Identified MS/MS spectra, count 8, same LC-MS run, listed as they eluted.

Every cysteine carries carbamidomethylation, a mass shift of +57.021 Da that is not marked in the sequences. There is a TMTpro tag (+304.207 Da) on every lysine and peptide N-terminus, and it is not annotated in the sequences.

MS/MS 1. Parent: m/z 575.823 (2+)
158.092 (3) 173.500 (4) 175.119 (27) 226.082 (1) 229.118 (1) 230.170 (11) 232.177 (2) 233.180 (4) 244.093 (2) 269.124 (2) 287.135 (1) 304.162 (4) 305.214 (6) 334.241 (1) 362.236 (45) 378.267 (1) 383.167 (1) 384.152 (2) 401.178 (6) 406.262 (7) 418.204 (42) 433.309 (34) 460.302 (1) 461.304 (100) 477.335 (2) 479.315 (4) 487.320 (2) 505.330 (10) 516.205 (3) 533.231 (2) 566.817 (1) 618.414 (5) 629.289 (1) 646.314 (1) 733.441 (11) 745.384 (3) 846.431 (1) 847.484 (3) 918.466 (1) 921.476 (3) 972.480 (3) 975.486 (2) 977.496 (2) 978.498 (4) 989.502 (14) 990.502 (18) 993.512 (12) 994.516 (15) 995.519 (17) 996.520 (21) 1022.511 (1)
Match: TVLDNER
Conf.: 99%
Chemical formula: C42[13C]7H84N12[15N]2O17
Taxon: Rattus norvegicus
Residues whose order the peaks leave open: none
Fragment ions: 158.092: y_1-NH3+, 175.119: y_1+, 287.135: y_2-NH3+, 304.162: y_2+, 305.214: tag ion, 378.267: a_1+, 401.178: y_3-NH3+, 406.262: b_1+, 418.204: y_3+, 477.335: a_2+, 487.320: b_2-H2O+, 505.330: b_2+, 516.205: y_4-NH3+, 533.231: y_4+, 566.817: prec-H2O++, 618.414: b_3+, 629.289: y_5-NH3+, 646.314: y_5+, 733.441: b_4+, 745.384: y_6+, 847.484: b_5+

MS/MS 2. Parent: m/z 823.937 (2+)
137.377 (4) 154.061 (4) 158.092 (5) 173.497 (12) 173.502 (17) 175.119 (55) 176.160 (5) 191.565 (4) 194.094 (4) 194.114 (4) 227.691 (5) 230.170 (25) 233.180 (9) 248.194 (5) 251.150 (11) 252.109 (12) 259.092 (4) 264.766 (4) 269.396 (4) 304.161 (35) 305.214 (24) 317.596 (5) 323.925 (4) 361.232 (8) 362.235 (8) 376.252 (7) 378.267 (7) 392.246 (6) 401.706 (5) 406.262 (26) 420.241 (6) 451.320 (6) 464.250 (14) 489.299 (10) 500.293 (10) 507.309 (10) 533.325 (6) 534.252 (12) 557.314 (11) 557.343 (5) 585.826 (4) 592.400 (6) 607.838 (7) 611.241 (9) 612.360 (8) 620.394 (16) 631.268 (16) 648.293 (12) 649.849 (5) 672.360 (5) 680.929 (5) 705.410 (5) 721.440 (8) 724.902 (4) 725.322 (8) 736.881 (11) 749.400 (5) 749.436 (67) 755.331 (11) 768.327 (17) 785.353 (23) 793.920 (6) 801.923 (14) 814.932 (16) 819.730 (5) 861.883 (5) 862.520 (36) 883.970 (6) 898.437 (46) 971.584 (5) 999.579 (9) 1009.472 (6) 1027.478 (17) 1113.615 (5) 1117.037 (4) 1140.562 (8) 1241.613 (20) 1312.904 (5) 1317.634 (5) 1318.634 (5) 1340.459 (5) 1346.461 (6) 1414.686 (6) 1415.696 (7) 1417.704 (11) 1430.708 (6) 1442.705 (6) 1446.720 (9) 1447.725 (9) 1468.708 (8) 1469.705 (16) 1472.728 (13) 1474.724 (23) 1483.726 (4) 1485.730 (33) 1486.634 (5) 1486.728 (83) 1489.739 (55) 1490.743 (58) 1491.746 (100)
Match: TTLEIHNTEER
Conf.: 99%
Chemical formula: C63[13C]7H116N18[15N]2O25
Taxon: Rattus norvegicus
Residues whose order the peaks leave open: none
Fragment ions: 158.092: y_1-NH3+, 175.119: y_1+, 304.161: y_2+, 305.214: tag ion, 378.267: a_1+, 406.262: b_1+, 489.299: b_2-H2O+, 500.293: b_6++, 507.309: b_2+, 534.252: y_4+, 557.314: b_7++, 592.400: a_3+, 607.838: b_8++, 620.394: b_3+, 631.268: y_5-NH3+, 648.293: y_5+, 672.360: b_9++, 721.440: a_4+, 736.881: b_10++, 749.436: b_4+, 768.327: y_6-NH3+, 785.353: y_6+, 814.932: prec-H2O++, 862.520: b_5+, 898.437: y_7+, 971.584: a_6+, 999.579: b_6+, 1009.472: y_8-H2O+, 1027.478: y_8+, 1113.615: b_7+, 1140.562: y_9+, 1241.613: y_10+

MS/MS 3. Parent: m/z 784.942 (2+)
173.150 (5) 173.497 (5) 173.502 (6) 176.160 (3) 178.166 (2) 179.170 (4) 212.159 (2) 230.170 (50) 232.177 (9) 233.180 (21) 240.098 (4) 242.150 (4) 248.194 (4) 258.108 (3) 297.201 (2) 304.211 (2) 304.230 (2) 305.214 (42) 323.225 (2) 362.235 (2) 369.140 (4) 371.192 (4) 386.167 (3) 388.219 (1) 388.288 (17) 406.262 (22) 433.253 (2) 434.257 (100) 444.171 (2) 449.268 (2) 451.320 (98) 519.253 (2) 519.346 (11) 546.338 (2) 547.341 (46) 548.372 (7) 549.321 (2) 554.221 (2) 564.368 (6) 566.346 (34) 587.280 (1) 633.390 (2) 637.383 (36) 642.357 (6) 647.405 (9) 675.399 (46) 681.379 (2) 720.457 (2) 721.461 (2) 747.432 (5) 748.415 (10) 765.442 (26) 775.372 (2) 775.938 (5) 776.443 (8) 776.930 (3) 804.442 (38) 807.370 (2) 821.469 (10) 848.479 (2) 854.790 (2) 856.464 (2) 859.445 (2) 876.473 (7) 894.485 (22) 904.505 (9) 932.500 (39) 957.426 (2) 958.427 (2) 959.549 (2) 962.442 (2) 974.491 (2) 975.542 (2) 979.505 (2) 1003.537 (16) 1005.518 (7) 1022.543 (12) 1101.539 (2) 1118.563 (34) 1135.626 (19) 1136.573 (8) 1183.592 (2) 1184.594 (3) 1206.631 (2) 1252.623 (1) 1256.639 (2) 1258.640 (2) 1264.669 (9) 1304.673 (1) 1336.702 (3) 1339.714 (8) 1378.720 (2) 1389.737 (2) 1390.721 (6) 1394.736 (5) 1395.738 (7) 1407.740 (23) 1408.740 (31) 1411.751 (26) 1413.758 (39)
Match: ELQEQADK
Conf.: 99%
Chemical formula: C55[13C]14H115N13[15N]4O23
Taxon: Rattus norvegicus
Residues whose order the peaks leave open: none
Fragment ions: 240.098: internal QE-H2O, 242.150: internal LQ, 258.108: internal QE, 305.214: tag ion, 371.192: internal LQE, 386.167: internal QEQ, 406.262: a_1+, 434.257: b_1+, 444.171: internal EQAD, 451.320: y_1+, 519.346: a_2+, 547.341: b_2+, 549.321: y_2-NH3+, 566.346: y_2+, 637.383: y_3+, 647.405: a_3+, 675.399: b_3+, 747.432: y_4-H2O+, 748.415: y_4-NH3+, 765.442: y_4+, 775.938: prec-H2O++, 776.443: a_4+, 804.442: b_4+, 876.473: y_5-H2O+, 894.485: y_5+, 904.505: a_5+, 932.500: b_5+, 975.542: a_6+, 1003.537: b_6+, 1005.518: y_6-NH3+, 1022.543: y_6+, 1101.539: b_7-NH3+, 1118.563: b_7+, 1135.626: y_7+

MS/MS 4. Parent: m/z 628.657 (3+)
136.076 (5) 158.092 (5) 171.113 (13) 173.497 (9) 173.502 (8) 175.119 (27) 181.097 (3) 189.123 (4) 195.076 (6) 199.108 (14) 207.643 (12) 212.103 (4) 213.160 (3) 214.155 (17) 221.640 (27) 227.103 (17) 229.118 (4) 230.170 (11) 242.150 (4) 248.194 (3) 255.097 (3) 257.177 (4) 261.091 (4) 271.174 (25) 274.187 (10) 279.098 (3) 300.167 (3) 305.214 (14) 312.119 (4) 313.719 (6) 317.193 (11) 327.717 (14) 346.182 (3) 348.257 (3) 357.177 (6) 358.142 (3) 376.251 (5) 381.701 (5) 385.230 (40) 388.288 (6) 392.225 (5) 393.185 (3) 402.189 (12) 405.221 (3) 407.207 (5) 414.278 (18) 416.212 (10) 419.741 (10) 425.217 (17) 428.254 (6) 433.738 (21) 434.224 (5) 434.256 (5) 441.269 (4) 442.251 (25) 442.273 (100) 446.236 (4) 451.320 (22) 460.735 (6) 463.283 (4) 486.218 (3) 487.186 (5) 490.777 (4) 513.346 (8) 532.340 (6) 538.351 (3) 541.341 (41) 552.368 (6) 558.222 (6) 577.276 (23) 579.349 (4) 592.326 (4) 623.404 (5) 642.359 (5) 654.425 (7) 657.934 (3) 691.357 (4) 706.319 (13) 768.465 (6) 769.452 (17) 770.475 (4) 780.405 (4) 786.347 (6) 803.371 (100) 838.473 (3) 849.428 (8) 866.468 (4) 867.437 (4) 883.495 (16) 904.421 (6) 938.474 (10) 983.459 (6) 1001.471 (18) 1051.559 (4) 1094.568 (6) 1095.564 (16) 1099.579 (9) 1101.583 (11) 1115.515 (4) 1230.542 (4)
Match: HVLDNPTPEMEAAR
Conf.: 99%
Chemical formula: C74[13C]7H131N21[15N]2O26S
Taxon: Rattus norvegicus
Residues whose order the peaks leave open: none
Fragment ions: 158.092: y_1-NH3+, 171.113: internal PT-CO, 175.119: y_1+, 181.097: internal PT-H2O, 199.108: internal PT, 212.103: internal NP, 213.160: internal VL, 221.640: b_1++, 227.103: internal PE, 229.118: internal LD, 261.091: internal EM, 271.174: b_2++, 300.167: y_3-NH3+, 305.214: tag ion, 317.193: y_3+, 327.717: b_3++, 358.142: internal PEM, 385.230: b_4++, 393.185: y_7-H2O++, 402.189: y_7++, 414.278: a_1+, 433.738: b_5-NH3++, 442.251: b_5++, 442.273: b_1+, 446.236: y_4+, 487.186: internal PEME, 490.777: b_6++, 513.346: a_2+, 541.341: b_2+, 558.222: internal PEMEA, 577.276: y_5+, 654.425: b_3+, 706.319: y_6+, 769.452: b_4+, 786.347: y_7-NH3+, 803.371: y_7+, 866.468: b_5-NH3+, 883.495: b_5+, 904.421: y_8+, 983.459: y_9-H2O+, 1001.471: y_9+, 1115.515: y_10+, 1230.542: y_11+

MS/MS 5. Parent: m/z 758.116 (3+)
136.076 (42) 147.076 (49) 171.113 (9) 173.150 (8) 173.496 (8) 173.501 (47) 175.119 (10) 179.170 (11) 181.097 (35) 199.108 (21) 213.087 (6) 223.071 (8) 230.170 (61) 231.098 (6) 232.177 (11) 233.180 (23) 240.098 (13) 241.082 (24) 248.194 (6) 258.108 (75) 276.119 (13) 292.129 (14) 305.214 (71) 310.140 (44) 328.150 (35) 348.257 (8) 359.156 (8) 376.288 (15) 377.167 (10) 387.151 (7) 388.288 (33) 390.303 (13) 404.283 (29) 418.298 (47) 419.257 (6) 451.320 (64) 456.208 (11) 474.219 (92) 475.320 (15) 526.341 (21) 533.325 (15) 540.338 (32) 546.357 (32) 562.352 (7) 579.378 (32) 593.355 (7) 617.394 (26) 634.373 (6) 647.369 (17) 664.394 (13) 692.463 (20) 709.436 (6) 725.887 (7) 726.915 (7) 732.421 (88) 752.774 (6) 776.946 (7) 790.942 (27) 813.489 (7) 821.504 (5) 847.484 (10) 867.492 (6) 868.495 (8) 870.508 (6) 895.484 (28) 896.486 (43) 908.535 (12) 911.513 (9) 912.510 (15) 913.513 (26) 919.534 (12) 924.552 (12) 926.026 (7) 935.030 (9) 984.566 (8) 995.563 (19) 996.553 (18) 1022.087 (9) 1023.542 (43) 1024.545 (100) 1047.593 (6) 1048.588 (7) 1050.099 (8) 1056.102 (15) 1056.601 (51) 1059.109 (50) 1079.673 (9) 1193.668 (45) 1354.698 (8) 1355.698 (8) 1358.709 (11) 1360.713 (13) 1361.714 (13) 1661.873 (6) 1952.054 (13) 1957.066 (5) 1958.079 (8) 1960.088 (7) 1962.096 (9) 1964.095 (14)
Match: VENKPTSSELQK
Conf.: 99%
Chemical formula: C81[13C]21H173N19[15N]6O31
Taxon: Rattus norvegicus
Residues whose order the peaks leave open: P5-T6
Fragment ions: 305.214: tag ion, 376.288: a_1+, 404.283: b_1+, 451.320: y_1+, 533.325: b_2+, 540.338: b_4++, 562.352: y_2-NH3+, 579.378: y_2+, 647.369: b_3+, 692.463: y_3+, 790.942: b_9++, 813.489: y_9++, 821.504: y_4+, 847.484: b_10++, 870.508: y_10++, 908.535: y_5+, 911.513: b_11++, 926.026: y_11-H2O++, 935.030: y_11++, 995.563: y_6+, 1079.673: b_4+, 1193.668: y_8+

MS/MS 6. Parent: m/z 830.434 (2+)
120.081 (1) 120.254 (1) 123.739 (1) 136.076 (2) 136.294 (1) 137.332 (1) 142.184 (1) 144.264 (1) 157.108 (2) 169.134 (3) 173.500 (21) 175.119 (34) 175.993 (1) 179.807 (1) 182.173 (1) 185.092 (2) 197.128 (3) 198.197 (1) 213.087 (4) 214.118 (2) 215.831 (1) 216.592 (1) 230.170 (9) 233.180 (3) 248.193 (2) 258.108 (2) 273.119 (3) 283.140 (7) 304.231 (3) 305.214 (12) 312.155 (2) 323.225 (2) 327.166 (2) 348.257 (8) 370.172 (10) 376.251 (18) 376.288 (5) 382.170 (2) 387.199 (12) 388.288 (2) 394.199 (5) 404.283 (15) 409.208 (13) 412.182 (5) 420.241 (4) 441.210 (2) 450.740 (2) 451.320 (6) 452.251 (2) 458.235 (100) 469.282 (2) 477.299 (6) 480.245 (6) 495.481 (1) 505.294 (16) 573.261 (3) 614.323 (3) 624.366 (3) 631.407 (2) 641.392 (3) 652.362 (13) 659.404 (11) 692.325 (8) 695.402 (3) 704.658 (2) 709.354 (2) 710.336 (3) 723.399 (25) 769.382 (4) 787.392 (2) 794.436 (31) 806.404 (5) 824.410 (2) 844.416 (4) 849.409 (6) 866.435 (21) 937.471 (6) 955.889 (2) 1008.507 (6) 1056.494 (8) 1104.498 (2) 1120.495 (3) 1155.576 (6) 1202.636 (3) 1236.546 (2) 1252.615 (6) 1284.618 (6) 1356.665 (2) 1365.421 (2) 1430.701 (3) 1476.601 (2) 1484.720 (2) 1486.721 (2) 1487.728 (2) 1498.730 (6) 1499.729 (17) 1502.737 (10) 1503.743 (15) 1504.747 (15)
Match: AEFAAPPVDAPDR
Conf.: 99%
Chemical formula: C68[13C]7H115N17[15N]2O23
Taxon: Rattus norvegicus
Residues whose order the peaks leave open: P7-V8, P11-D12
Fragment ions: 120.081: immonium F, 157.108: y_1-H2O+, 169.134: internal PV-CO, 175.119: y_1+, 185.092: internal PD-CO, 197.128: internal PV, 213.087: internal PD, 273.119: y_2-NH3+, 305.214: tag ion, 312.155: internal PVD, 348.257: a_1+, 370.172: y_3-NH3+, 376.251: b_1+, 387.199: y_3+, 409.208: internal PPVD, 441.210: y_4-NH3+, 458.235: y_4+, 477.299: a_2+, 480.245: internal PPVDA, 505.294: b_2+, 573.261: y_5+, 624.366: a_3+, 652.362: b_3+, 695.402: a_4+, 723.399: b_4+, 769.382: y_7+, 794.436: b_5+, 849.409: y_8-NH3+, 866.435: y_8+, 937.471: y_9+, 1008.507: y_10+, 1155.576: y_11+, 1202.636: b_9+, 1284.618: y_12+

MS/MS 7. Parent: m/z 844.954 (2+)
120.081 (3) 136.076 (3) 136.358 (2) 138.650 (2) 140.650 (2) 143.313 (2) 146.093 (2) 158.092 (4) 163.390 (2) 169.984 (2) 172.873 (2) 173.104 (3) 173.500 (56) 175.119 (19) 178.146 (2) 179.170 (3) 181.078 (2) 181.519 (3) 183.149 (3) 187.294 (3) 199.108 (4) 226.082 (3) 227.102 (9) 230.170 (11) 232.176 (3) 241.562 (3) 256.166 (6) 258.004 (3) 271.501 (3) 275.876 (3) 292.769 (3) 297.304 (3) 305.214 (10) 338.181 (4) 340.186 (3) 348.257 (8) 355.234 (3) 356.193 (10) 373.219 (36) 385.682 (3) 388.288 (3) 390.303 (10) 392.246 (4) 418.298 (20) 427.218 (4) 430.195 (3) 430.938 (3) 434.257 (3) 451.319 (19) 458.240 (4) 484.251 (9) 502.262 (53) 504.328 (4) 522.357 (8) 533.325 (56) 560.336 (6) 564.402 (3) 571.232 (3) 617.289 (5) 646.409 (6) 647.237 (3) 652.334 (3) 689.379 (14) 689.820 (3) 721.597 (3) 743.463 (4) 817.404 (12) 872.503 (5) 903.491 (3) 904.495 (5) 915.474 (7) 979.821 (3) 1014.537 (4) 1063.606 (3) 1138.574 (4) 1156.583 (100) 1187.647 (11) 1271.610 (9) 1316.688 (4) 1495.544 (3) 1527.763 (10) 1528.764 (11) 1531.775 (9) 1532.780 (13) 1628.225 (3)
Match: LDPLESLDEPTR
Conf.: 99%
Chemical formula: C67[13C]7H122N16[15N]2O26
Taxon: Rattus norvegicus
Residues whose order the peaks leave open: P3-L4, S6-L7, P10-T11
Fragment ions: 158.092: y_1-NH3+, 175.119: y_1+, 199.108: internal PT, 227.102: internal EP, 305.214: tag ion, 340.186: internal PLE, 356.193: y_3-NH3+, 373.219: y_3+, 390.303: a_1+, 418.298: b_1+, 427.218: internal PLES, 484.251: y_4-H2O+, 502.262: y_4+, 533.325: b_2+, 617.289: y_5+, 743.463: b_4+, 817.404: y_7+, 872.503: b_5+, 1138.574: y_10-H2O+, 1156.583: y_10+, 1187.647: b_8+, 1271.610: y_11+, 1316.688: b_9+

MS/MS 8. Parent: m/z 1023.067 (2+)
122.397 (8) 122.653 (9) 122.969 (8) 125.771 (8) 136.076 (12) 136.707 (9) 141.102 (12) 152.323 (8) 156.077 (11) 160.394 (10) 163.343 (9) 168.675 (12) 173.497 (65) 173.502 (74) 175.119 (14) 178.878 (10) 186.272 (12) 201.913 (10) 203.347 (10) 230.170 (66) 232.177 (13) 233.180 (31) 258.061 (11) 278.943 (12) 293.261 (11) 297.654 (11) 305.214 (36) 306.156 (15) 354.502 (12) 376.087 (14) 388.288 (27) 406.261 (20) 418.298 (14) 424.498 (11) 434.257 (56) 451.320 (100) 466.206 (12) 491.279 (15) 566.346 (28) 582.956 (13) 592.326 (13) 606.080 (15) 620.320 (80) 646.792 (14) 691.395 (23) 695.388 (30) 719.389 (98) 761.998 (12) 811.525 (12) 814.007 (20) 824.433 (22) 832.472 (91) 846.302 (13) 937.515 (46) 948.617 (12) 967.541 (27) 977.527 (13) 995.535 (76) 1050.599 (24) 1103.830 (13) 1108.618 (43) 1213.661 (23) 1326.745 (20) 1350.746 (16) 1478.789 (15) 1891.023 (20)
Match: EGEVLYIIEEDK
Conf.: 99%
Chemical formula: C80[13C]14H151N15[15N]4O30
Taxon: Rattus norvegicus
Residues whose order the peaks leave open: none
Fragment ions: 136.076: immonium Y, 305.214: tag ion, 406.261: a_1+, 434.257: b_1+, 451.320: y_1+, 491.279: b_2+, 566.346: y_2+, 592.326: a_3+, 620.320: b_3+, 691.395: a_4+, 695.388: y_3+, 719.389: b_4+, 824.433: y_4+, 832.472: b_5+, 937.515: y_5+, 967.541: a_6+, 977.527: b_6-H2O+, 995.535: b_6+, 1050.599: y_6+, 1108.618: b_7+, 1213.661: y_7+, 1326.745: y_8+, 1350.746: b_9+

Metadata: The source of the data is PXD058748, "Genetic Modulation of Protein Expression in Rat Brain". The sample was prepared from Rattus norvegicus. Experimental condition: material: whole brain. The proteins underwent trypsin digestion. Measured on Orbitrap Fusion (HCD).